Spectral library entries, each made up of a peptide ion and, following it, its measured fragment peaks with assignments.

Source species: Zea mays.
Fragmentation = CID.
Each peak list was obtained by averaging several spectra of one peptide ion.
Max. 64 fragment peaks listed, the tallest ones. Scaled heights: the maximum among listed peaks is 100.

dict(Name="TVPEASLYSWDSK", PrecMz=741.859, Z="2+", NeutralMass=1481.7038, data=[(199.105, 4, "internal PE-CO"), (227.096, 4, "internal PE"), (234.143, 1, "y2"), (286.139, 1), (298.136, 6, "internal PEA"), (299.144, 1, "internal PEA isotope"), (325.179, 2), (349.165, 2, "y3"), (367.158, 1), (385.164, 5, "internal PEAS"), (415.179, 1), (458.217, 1), (470.252, 2, "a5"), (480.240, 2, "b5-H2O"), (484.256, 1), (498.254, 5, "b5"), (529.286, 3), (535.242, 4, "y4"), (536.253, 1, "y4 isotope"), (553.209, 1), (557.256, 1), (580.278, 1), (588.336, 1), (604.313, 1), (613.315, 17), (622.272, 8, "y5"), (623.291, 3), (632.786, 5, "y11-H2O^2+"), (641.793, 100, "y11^2+"), (643.809, 1), (661.313, 4, "internal PEASLY"), (662.331, 1), (678.835, 3), (685.391, 6), (691.313, 2, "y12^2+"), (697.340, 4), (726.339, 1), (731.322, 1), (732.330, 2), (735.338, 1), (743.851, 2), (748.342, 1), (785.335, 12, "y6"), (798.477, 1), (844.422, 3), (898.418, 4, "y7"), (900.417, 2), (901.451, 10), (902.441, 2), (913.501, 2), (914.477, 5), (925.399, 2), (985.447, 13, "y8"), (996.437, 2), (1008.490, 1), (1014.538, 3), (1028.532, 2), (1049.448, 4), (1056.490, 15, "y9"), (1067.461, 2), (1068.479, 2), (1185.531, 4, "y10"), (1225.631, 1), (1282.580, 14, "y11")])
Certainty: 0.99

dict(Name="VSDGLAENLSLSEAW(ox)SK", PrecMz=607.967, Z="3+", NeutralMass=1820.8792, data=[(416.199, 8), (418.197, 28, "y3-H2O"), (436.216, 8, "y3"), (444.239, 17, "a5"), (472.231, 8, "b5"), (507.247, 6, "y4"), (515.282, 6), (546.739, 16), (573.243, 7), (600.265, 10), (601.939, 21, "p-H2O^3+"), (611.292, 5), (667.807, 15), (672.299, 20, "b7"), (673.317, 7), (723.321, 100, "y6"), (732.323, 20), (732.831, 24), (768.334, 3, "b8-H2O"), (769.323, 10, "b8-NH3"), (781.853, 24), (786.350, 31, "b8"), (825.433, 8), (836.405, 39, "y7"), (873.377, 3), (905.416, 13, "y8-H2O"), (923.437, 87, "y8"), (961.454, 6), (968.464, 7, "b10-H2O"), (983.452, 3), (986.453, 6, "b10"), (1132.542, 5, "y10-H2O"), (1150.552, 5, "y10")])
Certainty: 0.99

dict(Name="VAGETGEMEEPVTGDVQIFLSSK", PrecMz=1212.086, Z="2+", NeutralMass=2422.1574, data=[(321.171, 25, "y3"), (434.252, 23, "y4"), (581.322, 53, "y5"), (644.280, 43, "b7"), (694.406, 26, "y6"), (775.319, 37, "b8"), (822.462, 25, "y7"), (864.387, 15), (904.357, 59, "b9"), (921.529, 14, "y8"), (1033.402, 100, "b10"), (1093.576, 27, "y10"), (1127.022, 19, "y21^2+"), (1194.622, 19, "y11"), (1203.066, 26, "p-H2O^2+"), (1203.543, 38), (1229.522, 17, "b12"), (1390.740, 33, "y13")])
Certainty: 0.99